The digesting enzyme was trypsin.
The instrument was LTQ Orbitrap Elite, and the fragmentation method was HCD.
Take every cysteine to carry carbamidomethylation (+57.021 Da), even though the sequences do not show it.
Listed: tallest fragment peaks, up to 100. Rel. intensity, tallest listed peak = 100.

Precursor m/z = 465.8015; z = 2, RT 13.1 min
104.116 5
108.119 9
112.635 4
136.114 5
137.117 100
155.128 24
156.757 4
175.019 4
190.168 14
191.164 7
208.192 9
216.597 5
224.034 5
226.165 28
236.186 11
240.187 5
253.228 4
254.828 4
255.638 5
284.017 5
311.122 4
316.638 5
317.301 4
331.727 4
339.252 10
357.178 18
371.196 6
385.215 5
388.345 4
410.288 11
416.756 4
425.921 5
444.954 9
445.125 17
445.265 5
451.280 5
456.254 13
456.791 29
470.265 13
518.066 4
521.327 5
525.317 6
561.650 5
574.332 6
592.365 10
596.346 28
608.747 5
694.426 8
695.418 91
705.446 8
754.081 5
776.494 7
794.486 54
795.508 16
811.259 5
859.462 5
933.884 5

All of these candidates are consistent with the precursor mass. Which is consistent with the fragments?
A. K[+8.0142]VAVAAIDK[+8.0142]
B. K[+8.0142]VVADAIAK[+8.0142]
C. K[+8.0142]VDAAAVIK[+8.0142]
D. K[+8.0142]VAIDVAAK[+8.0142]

Which one? B, K[+8.0142]VVADAIAK[+8.0142]. How many b and y ions match? 6 for A, 13 for B, 5 for C and 7 for D.

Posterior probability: 99%
Assignments: {"y1-H2O": 137.12, "y7": 695.42, "y8": 794.49, "p-H2O 2+": 456.79, "y6": 596.35, "y2": 226.17, "y1": 155.13, "internal VADA": 357.18, "b2": 236.19, "y4": 410.29, "y3": 339.25, "b6": 592.37, "a2": 208.19, "b7": 705.45, "b8": 776.49, "internal ADAI": 371.20, "b6-H2O": 574.33, "y5": 525.32, "b5": 521.33, "internal VVAD": 385.22}